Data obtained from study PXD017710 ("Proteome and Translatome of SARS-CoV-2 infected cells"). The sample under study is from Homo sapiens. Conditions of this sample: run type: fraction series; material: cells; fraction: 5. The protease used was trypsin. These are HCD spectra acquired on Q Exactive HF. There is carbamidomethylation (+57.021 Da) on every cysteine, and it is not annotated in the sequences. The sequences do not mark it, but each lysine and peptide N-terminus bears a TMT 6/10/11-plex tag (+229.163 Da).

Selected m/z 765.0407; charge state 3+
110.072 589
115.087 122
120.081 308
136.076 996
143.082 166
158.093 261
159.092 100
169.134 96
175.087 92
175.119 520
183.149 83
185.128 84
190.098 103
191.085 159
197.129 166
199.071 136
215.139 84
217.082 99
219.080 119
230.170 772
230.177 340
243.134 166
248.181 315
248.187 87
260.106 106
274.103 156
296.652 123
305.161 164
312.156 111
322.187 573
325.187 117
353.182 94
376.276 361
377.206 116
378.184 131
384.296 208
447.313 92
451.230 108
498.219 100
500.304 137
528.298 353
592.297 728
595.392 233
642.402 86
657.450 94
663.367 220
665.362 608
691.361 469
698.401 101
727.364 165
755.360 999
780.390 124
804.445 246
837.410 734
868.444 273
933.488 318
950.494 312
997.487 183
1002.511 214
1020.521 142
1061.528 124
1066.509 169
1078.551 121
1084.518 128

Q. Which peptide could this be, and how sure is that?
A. M[+15.9949]SQYLESMQIGDTIEFR (confidence 99%)

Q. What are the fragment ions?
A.
- imm(F), 120.081
- imm(Y), 136.076
- y1-17, 158.093
- y1, 175.119
- internal-SM-28, 191.085
- internal-TI-18, 197.129
- internal-ES-18, 199.071
- internal-TI, 215.139
- internal-ES, 217.082
- internal-SM, 219.080
- intact tag, 230.170
- internal-LE, 243.134
- internal-MQ, 260.106
- internal-GDT, 274.103
- y2-17, 305.161
- y2, 322.187
- b1, 377.206
- y3, 451.230
- b3-64, 528.298
- b3, 592.297
- y5, 665.362
- b4-64, 691.361
- a4, 727.364
- b4, 755.360
- y6, 780.390
- b5-64, 804.445
- y7, 837.410
- b5, 868.444
- b6-64, 933.488
- y8, 950.494
- b6, 997.487
- b7-64, 1020.521
- y9-17, 1061.528
- b7-18, 1066.509
- y9, 1078.551
- b7, 1084.518

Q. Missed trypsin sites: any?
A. No missed cleavages.

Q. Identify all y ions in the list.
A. y1, y2, y3, y5, y6, y7, y8 and y9.

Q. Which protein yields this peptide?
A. NADH-cytochrome b5 reductase 3 (CYB5R3, P00387), residues 127 to 143.

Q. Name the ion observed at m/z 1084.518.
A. At m/z 1084.518 the ion is b7, which denotes the first 7 residues (MSQYLES), charge 1+.